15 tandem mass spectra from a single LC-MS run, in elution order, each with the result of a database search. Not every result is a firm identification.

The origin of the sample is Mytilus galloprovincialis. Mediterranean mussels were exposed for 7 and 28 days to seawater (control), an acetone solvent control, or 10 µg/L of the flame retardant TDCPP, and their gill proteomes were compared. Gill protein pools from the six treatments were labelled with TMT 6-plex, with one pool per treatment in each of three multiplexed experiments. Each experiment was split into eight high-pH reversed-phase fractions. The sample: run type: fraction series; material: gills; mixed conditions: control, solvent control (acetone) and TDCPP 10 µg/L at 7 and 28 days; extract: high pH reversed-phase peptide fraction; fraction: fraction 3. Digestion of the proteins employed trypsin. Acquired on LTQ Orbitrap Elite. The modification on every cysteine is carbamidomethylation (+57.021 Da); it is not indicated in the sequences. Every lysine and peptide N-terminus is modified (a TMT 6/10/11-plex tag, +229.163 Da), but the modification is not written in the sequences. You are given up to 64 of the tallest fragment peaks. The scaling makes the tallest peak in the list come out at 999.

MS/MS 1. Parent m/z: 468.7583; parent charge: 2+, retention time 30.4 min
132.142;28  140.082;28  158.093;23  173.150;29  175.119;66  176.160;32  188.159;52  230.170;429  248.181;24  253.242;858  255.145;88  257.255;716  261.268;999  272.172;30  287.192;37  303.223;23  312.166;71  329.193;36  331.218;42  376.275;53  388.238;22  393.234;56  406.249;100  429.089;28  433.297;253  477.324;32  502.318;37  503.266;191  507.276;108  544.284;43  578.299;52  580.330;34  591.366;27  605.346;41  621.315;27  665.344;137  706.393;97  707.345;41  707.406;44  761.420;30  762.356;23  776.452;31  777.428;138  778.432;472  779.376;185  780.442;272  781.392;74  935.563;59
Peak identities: 175.119: y1 +R; 272.172: y2 +P; 329.193: y3 +G; 287.192: b1 +G; 507.276: b3 +GY; 665.344: b5 +TG; 158.093: y1-NH3; 255.145: y2-NH3; 312.166: y3-NH3; 230.170: whole tag
Likeliest peptide: GGYTGPR, 0.90

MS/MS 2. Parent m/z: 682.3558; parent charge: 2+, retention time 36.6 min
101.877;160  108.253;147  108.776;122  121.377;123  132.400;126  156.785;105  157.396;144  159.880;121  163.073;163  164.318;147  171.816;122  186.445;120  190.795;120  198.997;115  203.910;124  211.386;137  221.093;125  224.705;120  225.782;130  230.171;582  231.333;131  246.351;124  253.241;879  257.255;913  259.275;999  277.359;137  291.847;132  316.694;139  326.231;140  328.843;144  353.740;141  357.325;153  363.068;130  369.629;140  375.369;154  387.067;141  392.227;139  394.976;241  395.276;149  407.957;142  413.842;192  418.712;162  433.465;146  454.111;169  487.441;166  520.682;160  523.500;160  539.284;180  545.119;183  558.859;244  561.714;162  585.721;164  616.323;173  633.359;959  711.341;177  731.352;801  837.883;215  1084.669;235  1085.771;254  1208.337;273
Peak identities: 633.359: y3 +PCK; 616.323: b4; 731.352: b5 +D; 230.171: whole tag
Likeliest peptide: GNTNDPCK, 0.75

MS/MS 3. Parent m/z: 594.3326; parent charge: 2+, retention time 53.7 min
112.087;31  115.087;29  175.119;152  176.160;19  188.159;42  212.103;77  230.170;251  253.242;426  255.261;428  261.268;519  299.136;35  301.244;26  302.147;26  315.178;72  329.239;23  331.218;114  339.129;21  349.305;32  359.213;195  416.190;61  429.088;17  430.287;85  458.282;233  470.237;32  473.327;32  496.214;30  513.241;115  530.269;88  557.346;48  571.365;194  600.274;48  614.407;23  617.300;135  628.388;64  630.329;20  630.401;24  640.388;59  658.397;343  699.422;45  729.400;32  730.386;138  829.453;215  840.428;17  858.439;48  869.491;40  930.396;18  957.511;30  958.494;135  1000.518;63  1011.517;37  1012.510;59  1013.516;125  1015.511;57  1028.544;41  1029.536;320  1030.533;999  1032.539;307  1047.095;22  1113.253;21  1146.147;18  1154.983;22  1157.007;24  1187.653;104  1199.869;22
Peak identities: 175.119: y1 +R; 530.269: y5; 617.300: y6 +S; 730.386: y7 +I; 829.453: y8 +V; 359.213: b1 +E; 458.282: b2 +V; 571.365: b3 +I; 658.397: b4 +S; 869.491: b6 +PN; 302.147: y3-NH3; 416.190: y4-NH3; 513.241: y5-NH3; 600.274: y6-NH3; 640.388: b4-H2O; 331.218: a1; 430.287: a2; 630.401: a4; 1187.653: p; 299.136: int. SPN; 112.087: imm R-NH3; 230.170: whole tag
Likeliest peptide: EVISPNSGR, 0.99
Further peaks fit a co-eluting peptide: VEVAAQANR (2+), giving 557.346: b3; 628.388: b4; 630.329: y6; 699.422: b5; 729.400: y7; 858.439: y8

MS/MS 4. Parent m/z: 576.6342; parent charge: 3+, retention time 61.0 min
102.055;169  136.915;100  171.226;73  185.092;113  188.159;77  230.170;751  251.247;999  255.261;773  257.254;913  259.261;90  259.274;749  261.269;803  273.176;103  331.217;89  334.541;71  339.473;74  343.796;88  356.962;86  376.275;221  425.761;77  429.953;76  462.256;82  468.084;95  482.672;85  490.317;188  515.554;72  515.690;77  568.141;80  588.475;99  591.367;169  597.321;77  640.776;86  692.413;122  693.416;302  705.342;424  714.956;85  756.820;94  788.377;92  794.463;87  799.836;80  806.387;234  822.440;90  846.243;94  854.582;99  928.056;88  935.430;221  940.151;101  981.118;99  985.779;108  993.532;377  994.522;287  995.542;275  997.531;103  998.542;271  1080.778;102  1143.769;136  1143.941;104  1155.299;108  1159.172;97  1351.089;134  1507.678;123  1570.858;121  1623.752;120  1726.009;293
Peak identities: 376.275: y1 +K; 490.317: y2 +N; 591.367: y3 +T; 692.413: y4 +T; 331.217: b1 +T; 462.256: b2 +M; 705.342: b4 +NE; 806.387: b5 +T; 935.430: b6 +E; 788.377: b5-H2O; 102.055: imm E; 230.170: whole tag
Likeliest peptide: TMNETETTTNK, 0.90

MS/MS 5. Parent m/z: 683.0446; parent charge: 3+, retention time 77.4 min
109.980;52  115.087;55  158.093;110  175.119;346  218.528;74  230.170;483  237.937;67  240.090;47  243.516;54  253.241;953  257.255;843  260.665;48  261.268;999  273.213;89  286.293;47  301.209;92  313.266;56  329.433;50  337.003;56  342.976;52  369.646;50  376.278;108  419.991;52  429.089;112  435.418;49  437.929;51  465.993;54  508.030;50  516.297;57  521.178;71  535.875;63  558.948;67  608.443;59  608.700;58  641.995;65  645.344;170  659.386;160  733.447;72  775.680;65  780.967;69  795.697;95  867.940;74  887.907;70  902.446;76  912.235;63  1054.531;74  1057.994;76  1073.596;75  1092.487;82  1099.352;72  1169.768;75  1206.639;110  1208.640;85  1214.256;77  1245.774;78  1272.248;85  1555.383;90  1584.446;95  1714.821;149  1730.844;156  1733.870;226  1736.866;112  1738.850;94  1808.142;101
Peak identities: 175.119: y1 +R; 659.386: y7; 301.209: b1 +A; 516.297: b3 +SQ; 645.344: b4 +E; 902.446: b6 +QE; 158.093: y1-NH3; 273.213: a1; 230.170: whole tag
Likeliest peptide: ASQEQEKESALAAAR, 0.90

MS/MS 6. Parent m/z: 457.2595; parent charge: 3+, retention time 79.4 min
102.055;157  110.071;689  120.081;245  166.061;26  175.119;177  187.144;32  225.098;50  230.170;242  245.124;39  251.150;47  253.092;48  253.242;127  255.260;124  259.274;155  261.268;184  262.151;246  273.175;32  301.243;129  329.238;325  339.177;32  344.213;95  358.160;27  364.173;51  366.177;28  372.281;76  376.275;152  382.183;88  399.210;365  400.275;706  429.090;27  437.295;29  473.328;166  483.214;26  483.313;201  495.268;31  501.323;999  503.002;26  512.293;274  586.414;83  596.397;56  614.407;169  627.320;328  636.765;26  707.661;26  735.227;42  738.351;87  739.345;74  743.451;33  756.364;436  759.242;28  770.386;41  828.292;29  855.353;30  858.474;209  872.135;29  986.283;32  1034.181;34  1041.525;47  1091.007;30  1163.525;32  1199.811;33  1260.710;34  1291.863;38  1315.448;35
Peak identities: 175.119: y1 +R; 262.151: y2 +S; 399.210: y3 +H; 512.293: y4 +L; 627.320: y5 +D; 756.364: y6 +E; 1041.525: y9 +ATI; 329.238: b1 +V; 400.275: b2 +A; 501.323: b3 +T; 614.407: b4 +I; 743.451: b5 +E; 858.474: b6 +D; 245.124: y2-NH3; 382.183: y3-NH3; 495.268: y4-NH3; 738.351: y6-H2O; 483.313: b3-H2O; 596.397: b4-H2O; 301.243: a1; 372.281: a2; 473.328: a3; 586.414: a4; 225.098: int. HS; 251.150: int. LH; 358.160: int. IED; 366.177: int. DLH; 102.055: imm E; 110.071: imm H; 230.170: whole tag
Likeliest peptide: VATIEDLHSR, 0.99

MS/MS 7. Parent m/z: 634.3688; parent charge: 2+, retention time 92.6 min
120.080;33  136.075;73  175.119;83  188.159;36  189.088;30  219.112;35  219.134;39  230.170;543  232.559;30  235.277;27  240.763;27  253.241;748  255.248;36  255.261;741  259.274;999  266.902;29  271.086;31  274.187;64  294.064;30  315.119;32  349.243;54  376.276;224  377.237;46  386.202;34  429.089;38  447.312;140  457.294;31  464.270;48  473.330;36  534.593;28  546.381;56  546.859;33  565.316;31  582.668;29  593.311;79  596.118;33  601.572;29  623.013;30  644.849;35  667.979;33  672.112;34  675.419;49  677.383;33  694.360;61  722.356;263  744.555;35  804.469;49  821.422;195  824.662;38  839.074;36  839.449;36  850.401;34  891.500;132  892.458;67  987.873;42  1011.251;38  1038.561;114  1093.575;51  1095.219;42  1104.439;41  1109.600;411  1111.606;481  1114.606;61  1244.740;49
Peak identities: 376.276: y1 +K; 447.312: y2 +A; 546.381: y3 +V; 675.419: y4 +E; 804.469: y5 +E; 891.500: y6 +S; 377.237: b1 +F; 464.270: b2 +S; 593.311: b3 +E; 722.356: b4 +E; 821.422: b5 +V; 892.458: b6 +A; 349.243: a1; 565.316: a3; 694.360: a4; 120.080: imm F; 230.170: whole tag
Likeliest peptide: FSEEVAK, 0.99

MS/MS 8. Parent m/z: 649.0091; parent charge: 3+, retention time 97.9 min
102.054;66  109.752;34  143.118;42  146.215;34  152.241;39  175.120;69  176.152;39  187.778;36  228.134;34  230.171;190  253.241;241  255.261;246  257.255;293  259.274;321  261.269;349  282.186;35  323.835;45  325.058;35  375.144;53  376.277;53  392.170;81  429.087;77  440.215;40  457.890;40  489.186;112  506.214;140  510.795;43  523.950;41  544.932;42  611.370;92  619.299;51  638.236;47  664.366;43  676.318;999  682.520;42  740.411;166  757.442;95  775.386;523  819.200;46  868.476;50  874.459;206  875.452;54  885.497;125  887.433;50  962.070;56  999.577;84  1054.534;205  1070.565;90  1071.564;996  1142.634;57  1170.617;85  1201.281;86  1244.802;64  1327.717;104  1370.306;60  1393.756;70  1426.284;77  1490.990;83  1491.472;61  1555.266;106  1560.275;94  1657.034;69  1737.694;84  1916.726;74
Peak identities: 175.120: y1 +R; 392.170: y3 +CG; 506.214: y4 +N; 619.299: y5 +I; 676.318: y6 +G; 775.386: y7 +V; 874.459: y8 +V; 757.442: b4; 885.497: b6 +AG; 1071.564: b8 +AD; 1170.617: b9 +V; 375.144: y3-NH3; 489.186: y4-NH3; 611.370: b3-NH3; 740.411: b4-NH3; 868.476: b6-NH3; 1054.534: b8-NH3; 1142.634: a9; 228.134: int. IN; 102.054: imm E; 230.171: whole tag
Likeliest peptide: RLEEAGADVVGINCGR, 0.99

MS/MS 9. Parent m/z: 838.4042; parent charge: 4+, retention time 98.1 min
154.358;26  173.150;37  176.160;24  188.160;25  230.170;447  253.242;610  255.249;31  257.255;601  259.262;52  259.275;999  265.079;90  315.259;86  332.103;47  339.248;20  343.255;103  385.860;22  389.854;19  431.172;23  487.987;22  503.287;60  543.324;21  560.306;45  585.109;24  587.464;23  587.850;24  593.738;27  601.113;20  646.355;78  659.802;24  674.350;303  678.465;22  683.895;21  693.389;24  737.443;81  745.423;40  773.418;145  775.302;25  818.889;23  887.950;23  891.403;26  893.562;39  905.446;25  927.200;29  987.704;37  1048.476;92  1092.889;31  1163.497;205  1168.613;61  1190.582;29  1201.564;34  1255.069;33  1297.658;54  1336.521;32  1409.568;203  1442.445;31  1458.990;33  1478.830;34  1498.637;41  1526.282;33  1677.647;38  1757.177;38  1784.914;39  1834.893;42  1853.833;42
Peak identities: 893.562: y3 +CKK; 1168.613: y5 +CD; 1297.658: y6 +E; 343.255: b1 +I; 503.287: b2 +C; 560.306: b3 +G; 674.350: b4 +N; 773.418: b5 +V; 1048.476: b7 +CD; 1163.497: b8 +D; 1409.568: b10 +MD; 315.259: a1; 646.355: a4; 745.423: a5; 332.103: int. CGN; 431.172: int. CGNV; 230.170: whole tag
Likeliest peptide: ICGNVCDDMDGTEKECDCKK, 0.99

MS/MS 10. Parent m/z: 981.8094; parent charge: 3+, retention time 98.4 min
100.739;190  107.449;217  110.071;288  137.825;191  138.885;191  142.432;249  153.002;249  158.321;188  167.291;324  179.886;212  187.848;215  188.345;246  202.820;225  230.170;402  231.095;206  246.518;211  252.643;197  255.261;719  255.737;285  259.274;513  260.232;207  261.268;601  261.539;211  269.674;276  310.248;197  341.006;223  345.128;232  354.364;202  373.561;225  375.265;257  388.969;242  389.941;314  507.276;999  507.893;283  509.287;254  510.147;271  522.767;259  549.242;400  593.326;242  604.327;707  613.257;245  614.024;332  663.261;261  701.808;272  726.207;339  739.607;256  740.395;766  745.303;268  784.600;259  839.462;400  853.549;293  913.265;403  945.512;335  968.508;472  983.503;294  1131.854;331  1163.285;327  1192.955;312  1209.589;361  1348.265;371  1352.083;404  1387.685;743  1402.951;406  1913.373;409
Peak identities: 593.326: y3 +CGK; 740.395: y4 +F; 839.462: y5 +V; 968.508: y6 +E; 1387.685: y11; 507.276: b3 +YGG; 604.327: b4 +P; 983.503: b8; 549.242: int. PGAGHE; 110.071: imm H; 230.170: whole tag
Likeliest peptide: YGGPPPGQDESNQPGAGHEVFCGK, 0.90

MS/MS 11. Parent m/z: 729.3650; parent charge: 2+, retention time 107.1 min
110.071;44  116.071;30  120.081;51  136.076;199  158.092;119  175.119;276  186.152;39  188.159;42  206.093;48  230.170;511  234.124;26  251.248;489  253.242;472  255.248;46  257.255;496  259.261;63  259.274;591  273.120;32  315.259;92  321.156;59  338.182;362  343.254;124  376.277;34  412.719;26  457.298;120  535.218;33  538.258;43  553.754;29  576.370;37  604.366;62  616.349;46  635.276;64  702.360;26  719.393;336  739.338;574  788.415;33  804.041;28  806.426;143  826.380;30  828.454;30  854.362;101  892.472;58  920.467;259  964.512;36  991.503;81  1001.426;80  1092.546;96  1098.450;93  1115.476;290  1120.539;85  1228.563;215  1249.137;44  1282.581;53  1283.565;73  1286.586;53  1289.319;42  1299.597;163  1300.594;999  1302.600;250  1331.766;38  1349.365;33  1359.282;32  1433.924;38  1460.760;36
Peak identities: 175.119: y1 +R; 338.182: y2 +Y; 538.258: y4 +AE; 739.338: y6 +SN; 854.362: y7 +D; 1001.426: y8 +F; 1115.476: y9 +N; 343.254: b1 +L; 457.298: b2 +N; 604.366: b3 +F; 719.393: b4 +D; 806.426: b5 +S; 920.467: b6 +N; 991.503: b7 +A; 1120.539: b8 +E; 158.092: y1-NH3; 321.156: y2-NH3; 635.276: y5-NH3; 1098.450: y9-NH3; 702.360: b4-NH3; 788.415: b5-H2O; 315.259: a1; 576.370: a3; 892.472: a6; 1092.546: a8; 273.120: int. SNA; 120.081: imm F; 136.076: imm Y; 230.170: whole tag
Likeliest peptide: LNFDSNAEYR, 0.99

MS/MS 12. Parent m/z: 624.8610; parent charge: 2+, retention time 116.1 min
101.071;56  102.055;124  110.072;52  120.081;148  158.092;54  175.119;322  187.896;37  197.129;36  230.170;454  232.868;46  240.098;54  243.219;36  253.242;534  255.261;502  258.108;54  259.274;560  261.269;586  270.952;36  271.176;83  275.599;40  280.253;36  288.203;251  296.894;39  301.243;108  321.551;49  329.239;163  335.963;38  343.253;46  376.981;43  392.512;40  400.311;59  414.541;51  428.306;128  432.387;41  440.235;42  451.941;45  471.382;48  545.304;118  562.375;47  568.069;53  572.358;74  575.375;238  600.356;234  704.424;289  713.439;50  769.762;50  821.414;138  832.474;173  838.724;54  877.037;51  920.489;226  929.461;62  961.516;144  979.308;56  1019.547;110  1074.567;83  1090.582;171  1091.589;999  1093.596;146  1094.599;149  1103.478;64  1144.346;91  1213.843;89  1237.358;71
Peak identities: 175.119: y1 +R; 288.203: y2 +L; 545.304: y4 +QE; 821.414: y6 +FE; 920.489: y7 +V; 329.239: b1 +V; 428.306: b2 +V; 575.375: b3 +F; 704.424: b4 +E; 832.474: b5 +Q; 961.516: b6 +E; 158.092: y1-NH3; 271.176: y2-NH3; 301.243: a1; 400.311: a2; 101.071: imm Q; 102.055: imm E; 120.081: imm F; 230.170: whole tag
Likeliest peptide: VVFEQELR, 0.99

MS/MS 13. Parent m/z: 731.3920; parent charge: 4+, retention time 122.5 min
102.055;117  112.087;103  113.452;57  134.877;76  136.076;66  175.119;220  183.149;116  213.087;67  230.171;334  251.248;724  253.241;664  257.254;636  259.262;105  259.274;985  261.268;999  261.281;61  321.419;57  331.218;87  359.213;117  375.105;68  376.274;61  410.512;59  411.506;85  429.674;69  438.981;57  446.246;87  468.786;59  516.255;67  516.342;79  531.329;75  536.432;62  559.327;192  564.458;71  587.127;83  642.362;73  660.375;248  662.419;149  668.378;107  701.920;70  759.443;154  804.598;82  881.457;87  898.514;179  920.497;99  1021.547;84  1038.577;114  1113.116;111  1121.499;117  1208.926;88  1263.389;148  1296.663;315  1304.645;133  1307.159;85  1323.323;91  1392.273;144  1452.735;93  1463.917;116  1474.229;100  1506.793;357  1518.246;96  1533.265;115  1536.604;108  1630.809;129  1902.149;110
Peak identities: 175.119: y1 +R; 1038.577: y6; 1296.663: y8 +EE; 1506.793: y10 +PL; 359.213: b1 +E; 446.246: b2 +S; 559.327: b3 +L; 660.375: b4 +T; 759.443: b5 +V; 662.419: y3-NH3; 920.497: y5-NH3; 1021.547: y6-NH3; 642.362: b4-H2O; 898.514: b6-NH3; 331.218: a1; 531.329: a3; 102.055: imm E; 112.087: imm R-NH3; 230.171: whole tag
Likeliest peptide: ESLTVRPDSTTPLEETEEFKR, 0.90

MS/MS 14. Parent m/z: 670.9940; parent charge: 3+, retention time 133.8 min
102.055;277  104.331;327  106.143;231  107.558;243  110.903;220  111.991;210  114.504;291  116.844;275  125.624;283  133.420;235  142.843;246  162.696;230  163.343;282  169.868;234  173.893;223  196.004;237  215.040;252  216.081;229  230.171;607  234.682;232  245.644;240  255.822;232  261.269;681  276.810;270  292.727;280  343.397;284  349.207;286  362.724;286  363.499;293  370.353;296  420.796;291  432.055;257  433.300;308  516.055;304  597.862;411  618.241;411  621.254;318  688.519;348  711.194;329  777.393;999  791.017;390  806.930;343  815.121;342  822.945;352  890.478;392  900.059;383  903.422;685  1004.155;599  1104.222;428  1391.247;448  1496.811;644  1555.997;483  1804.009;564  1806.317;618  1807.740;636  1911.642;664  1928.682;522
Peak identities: 777.393: y6; 890.478: y7 +I; 903.422: b7; 102.055: imm E; 230.171: whole tag
Likeliest peptide: GVGTDEDAM[+15.9949]IEILCSR, 0.60

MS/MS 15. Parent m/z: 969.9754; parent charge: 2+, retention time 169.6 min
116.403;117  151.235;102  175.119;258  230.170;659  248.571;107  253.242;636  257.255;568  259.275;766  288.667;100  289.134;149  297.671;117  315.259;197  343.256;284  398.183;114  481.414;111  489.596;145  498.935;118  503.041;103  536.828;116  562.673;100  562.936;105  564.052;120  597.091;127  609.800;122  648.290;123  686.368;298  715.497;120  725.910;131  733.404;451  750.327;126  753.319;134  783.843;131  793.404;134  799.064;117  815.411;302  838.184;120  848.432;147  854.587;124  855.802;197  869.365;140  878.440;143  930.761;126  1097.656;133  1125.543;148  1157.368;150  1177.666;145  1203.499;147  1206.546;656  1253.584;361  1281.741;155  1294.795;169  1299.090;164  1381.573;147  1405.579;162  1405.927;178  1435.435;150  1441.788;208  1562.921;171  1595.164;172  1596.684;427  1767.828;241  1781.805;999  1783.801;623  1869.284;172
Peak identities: 175.119: y1 +R; 733.404: y6; 848.432: y7 +D; 1253.584: y10 +EFE; 343.256: b1 +I; 686.368: b4 +NND; 815.411: b5 +E; 1206.546: b8 +FED; 289.134: y2-NH3; 315.259: a1; 230.170: whole tag
Likeliest peptide: INNDEFEDLTNVMR, 0.90